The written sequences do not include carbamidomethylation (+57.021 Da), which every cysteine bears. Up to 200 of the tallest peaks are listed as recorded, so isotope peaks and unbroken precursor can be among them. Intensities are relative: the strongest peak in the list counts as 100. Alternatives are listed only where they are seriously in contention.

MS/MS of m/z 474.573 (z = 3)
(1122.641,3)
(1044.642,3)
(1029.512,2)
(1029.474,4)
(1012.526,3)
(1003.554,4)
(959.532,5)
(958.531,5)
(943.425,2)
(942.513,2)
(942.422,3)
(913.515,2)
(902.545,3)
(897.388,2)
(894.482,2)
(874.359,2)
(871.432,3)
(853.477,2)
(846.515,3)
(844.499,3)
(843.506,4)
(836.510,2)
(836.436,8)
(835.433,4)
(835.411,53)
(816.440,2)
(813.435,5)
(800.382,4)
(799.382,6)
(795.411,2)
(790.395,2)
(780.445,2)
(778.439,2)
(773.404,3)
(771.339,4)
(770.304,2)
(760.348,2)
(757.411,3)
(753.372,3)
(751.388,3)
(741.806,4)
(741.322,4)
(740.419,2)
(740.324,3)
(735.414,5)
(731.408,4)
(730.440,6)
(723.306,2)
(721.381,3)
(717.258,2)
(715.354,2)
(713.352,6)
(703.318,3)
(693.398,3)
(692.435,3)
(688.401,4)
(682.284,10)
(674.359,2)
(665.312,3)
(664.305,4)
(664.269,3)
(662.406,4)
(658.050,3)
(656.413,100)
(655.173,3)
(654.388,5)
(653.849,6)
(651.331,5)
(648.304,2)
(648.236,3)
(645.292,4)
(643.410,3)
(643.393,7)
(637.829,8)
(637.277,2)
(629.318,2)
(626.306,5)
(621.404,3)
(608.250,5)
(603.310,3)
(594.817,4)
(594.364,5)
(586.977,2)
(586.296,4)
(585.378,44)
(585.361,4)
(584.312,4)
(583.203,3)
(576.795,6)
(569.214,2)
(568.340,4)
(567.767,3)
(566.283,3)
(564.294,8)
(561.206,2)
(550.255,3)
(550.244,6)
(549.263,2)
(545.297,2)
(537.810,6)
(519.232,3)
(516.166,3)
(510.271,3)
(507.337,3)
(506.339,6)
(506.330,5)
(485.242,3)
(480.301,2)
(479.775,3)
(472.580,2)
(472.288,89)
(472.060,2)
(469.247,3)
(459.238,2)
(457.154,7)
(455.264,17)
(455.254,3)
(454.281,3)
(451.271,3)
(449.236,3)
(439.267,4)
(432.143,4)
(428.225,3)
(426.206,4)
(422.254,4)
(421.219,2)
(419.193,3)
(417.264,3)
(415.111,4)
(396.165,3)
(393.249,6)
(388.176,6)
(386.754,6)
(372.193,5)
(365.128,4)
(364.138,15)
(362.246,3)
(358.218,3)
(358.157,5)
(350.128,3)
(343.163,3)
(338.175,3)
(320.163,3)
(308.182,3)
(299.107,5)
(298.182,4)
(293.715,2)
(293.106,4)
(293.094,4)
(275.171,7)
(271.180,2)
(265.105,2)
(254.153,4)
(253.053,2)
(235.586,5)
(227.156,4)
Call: FSDNDLSHIFVK (90%)
Bonds covered: 7 of 11 | Organism: Chryseobacterium nematophagum
Fragment assignments: b3 = 350.128 | y3 = 393.249 | y7++ = 422.254 | y8++ = 479.775 | y4 = 506.330 | y4 iso1 = 507.337 | y11-NH3++ = 629.318 | y11++ = 637.829 | y5 = 643.393 | y7 = 843.506 | y8 = 958.531 | y8 iso1 = 959.532 | b9 = 1029.474

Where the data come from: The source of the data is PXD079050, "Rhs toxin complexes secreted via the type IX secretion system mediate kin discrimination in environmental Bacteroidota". organism=Chryseobacterium nematophagum. The study asks how Rhs toxin complexes (RtnA, RtnB, RtnC) of Chryseobacterium nematophagum are secreted and whether secretion depends on the type IX secretion system. Culture supernatant proteins (secretomes) from wild type and a T9SS mutant were compared by label-free proteomics, three replicates each. Conditions of this sample: material: culture supernatant (secreted proteins); time: overnight culture; extract: TCA precipitation. The protease used was trypsin. Mass spectrometer used: timsTOF HT.